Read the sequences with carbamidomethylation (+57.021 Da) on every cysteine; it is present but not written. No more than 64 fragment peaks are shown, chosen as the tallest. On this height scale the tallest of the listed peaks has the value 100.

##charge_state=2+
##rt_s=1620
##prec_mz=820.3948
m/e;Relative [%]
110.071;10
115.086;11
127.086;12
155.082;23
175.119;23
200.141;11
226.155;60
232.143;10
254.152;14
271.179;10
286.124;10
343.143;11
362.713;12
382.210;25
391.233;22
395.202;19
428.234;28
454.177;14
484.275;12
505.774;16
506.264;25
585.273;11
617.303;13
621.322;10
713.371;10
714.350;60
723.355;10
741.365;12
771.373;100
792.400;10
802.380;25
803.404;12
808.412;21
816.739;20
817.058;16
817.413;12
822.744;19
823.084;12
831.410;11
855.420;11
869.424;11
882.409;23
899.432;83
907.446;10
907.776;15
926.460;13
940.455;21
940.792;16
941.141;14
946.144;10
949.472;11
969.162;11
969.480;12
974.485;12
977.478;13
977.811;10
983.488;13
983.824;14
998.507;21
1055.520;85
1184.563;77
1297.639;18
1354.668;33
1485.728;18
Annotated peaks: y8 (771.37) | y11 (1055.52) | y9 (899.43) | y12 (1184.56) | y7 (714.35) | y14 (1354.67) | int VQGP (382.21) | y9-NH3 (882.41) | y1 (175.12) | b2 (155.08) | y10 (998.51) | y13 (1297.64) | y15 (1485.73) | y6 (617.30) | a2 (127.09) | b8 (741.37) | b4 (343.14) | b6 (585.27) | b9 (869.42) | b8-H2O (723.36) | y2 (232.14) | b3 (286.12)
Putative peptide: GPMGLEGVQGPP[+15.9949]GSQGR, 70%
Measured neutral mass: 1638.775 Da

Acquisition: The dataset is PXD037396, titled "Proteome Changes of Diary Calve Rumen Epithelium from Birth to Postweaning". Derived from Bos taurus. Experimental condition: strain: Holstein; material: rumen epithelium. Protein cleavage by trypsin. Fragmentation: HCD; instrument: Q Exactive HF.